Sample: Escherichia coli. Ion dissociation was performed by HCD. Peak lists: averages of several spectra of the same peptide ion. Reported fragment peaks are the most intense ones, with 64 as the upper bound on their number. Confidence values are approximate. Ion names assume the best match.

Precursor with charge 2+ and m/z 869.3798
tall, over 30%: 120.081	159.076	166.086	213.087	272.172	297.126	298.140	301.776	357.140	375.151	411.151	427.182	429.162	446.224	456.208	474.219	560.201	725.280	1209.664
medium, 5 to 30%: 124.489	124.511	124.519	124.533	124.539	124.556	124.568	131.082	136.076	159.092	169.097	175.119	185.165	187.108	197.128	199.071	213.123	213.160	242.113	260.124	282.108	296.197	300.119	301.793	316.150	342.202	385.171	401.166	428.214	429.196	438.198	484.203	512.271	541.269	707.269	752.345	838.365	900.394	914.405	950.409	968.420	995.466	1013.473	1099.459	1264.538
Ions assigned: 166.086: y1 +F; 297.126: y2 +M; 725.280: y6; 838.365: y7 +L; 1264.538: y11; 159.076: b2 +SA; 260.124: b3 +T; 375.151: b4 +D; 474.219: b5 +V; 900.394: b9; 1013.473: b10 +L; 707.269: y6-H2O; 242.113: b3-H2O; 357.140: b4-H2O; 456.208: b5-H2O; 995.466: b10-H2O; 131.082: a2; 446.224: a5; 282.108: internal PDS-H2O; 298.140: internal PAE; 300.119: internal PDS; 316.150: internal TDV; 427.182: internal PAEE; 429.162: internal PDSE; 560.201: internal PDSEM; 120.081: imm. F
Peptide matches:
#1 SATDVPAEELPDSEMF (confidence 0.99)
PTMs: none
Calculated mass: 1736.7451 Da
Explained intensity: 57%
Bond coverage: 8 of 15
Protein: ECA polysaccharide chain length modulation protein (wzzE, P0AG00)
Position in protein: 242-257
Taxon: Escherichia coli
Order not shown by the fragments: S1-A2, P6-E9, P11-E14